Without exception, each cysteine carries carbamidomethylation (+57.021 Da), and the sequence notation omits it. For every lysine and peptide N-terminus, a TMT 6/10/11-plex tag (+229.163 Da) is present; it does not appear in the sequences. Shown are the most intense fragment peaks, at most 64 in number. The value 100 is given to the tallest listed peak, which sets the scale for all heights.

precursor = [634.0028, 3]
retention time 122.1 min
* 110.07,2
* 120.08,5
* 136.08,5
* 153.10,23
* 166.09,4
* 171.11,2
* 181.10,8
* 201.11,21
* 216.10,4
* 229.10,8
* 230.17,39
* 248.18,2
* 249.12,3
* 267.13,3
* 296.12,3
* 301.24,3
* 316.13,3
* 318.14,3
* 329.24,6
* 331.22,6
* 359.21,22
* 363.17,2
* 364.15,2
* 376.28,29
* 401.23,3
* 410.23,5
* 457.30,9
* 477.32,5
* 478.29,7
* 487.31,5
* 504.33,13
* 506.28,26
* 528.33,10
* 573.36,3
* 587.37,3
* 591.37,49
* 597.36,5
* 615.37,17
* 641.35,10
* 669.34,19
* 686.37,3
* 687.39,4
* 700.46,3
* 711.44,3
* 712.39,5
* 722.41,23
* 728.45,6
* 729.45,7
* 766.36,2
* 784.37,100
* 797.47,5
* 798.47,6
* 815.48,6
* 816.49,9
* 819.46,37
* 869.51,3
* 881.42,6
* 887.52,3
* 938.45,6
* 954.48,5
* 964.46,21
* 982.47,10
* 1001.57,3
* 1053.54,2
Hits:
1) EFYDPTVPMSQK [0.99]
Precursor error: +0.6 ppm | Explained intensity: 73% | Bonds covered: 11 of 11 | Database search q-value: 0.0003 | Stretches of unproven order: none
Fragment assignments:
y1 376.28
y2 504.33
y3 591.37
y4 722.41
y5 819.46
y5^2 410.23
b1 359.21
b2 506.28
b3 669.34
b4 784.37
b5 881.42
b6 982.47
y2-NH3 487.31
y3-H2O 573.36
y5-H2O^2 401.23
y7-H2O 1001.57
b4-H2O 766.36
b6-H2O 964.46
a1 331.22
a2 478.29
a3 641.35
a6 954.48
PM-CO internal 201.11
SQ internal 216.10
PM internal 229.10
PMS internal 316.13
immonium F 120.08
immonium Y 136.08
tag ion 230.17

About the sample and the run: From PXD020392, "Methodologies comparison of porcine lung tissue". Sample species: Sus scrofa domesticus. Conditions of this sample: material: lung tissue; tmt mix: control and hydrogen sulfide inhalation lung samples; fraction: fraction 4. The peptides come from proteins digested with trypsin. Peptides were fragmented with HCD and the spectra were recorded on Orbitrap Fusion Lumos.